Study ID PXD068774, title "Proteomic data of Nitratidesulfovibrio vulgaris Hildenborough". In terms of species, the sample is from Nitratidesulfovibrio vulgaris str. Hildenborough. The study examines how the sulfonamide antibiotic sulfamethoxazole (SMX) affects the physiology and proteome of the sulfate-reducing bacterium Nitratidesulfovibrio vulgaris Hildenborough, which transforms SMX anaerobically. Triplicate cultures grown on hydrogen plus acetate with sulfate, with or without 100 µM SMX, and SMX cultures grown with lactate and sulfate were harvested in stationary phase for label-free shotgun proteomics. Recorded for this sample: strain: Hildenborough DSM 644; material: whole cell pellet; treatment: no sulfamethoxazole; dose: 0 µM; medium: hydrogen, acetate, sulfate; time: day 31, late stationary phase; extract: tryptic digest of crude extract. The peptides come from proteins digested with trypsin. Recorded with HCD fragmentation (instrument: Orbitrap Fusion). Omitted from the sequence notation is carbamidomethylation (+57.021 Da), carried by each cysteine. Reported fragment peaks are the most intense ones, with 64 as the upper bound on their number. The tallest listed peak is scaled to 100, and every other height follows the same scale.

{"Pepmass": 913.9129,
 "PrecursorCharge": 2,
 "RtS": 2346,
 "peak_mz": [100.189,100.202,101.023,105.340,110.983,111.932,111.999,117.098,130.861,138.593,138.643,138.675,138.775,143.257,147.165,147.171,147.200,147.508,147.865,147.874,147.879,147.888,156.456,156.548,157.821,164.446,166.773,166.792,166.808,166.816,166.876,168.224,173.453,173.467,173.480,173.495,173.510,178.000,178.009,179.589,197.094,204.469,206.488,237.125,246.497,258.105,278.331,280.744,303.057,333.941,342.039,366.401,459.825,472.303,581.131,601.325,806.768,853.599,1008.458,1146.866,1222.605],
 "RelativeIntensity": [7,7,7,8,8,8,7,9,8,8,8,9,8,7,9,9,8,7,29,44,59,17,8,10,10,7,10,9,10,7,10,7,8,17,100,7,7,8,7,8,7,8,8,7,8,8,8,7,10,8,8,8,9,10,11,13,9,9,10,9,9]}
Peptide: SEEGTTTLDYEPEEVK
Probability correct: 60%
Other contenders: none of these (40%)
Assignments:
y5	601.325
y8	1008.458
y10	1222.605